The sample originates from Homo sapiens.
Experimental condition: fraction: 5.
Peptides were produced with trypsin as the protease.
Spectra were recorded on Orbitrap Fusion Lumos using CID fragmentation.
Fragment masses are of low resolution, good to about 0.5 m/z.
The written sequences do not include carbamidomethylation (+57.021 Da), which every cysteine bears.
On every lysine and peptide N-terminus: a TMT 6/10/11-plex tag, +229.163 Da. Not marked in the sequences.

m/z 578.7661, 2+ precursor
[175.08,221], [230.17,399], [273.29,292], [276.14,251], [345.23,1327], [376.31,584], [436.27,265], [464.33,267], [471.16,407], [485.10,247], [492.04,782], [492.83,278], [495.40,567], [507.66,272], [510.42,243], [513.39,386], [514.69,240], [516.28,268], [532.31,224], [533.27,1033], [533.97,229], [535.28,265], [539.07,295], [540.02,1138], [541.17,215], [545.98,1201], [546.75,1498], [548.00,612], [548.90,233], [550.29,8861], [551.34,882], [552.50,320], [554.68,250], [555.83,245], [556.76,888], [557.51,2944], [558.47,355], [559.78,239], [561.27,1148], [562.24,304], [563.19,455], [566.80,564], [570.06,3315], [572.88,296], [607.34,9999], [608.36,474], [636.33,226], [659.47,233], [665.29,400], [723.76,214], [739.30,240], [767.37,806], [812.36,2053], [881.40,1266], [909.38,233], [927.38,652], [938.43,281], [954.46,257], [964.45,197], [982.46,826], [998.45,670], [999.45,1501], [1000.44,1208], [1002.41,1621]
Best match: DFDCNTR
Confidence: high, 99%
Modifications: only the fixed ones
Formula: C44[13C]4H74N13[15N]O17S
Calculated mass: 1155.5182 Da
Intensity explained: 56%
Cleavages seen: 6 of 6
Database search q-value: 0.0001
Source protein: Gap junction beta-5 protein (GJB5, O95377)
Neutral mass: 1155.518 Da
Order not shown by the fragments: none
Fragment matches: 175.08 = y1, 276.14 = y2, 550.29 = y4, 665.29 = y5, 812.36 = y6, 345.23 = b1, 607.34 = b3, 767.37 = b4, 881.40 = b5, 982.46 = b6, 532.31 = y4-H2O, 533.27 = y4-NH3, 964.45 = b6-H2O, 464.33 = a2, 954.46 = a6, 570.06 = parent-H2O++, 551.34 = y4 isotope, 608.36 = b3 isotope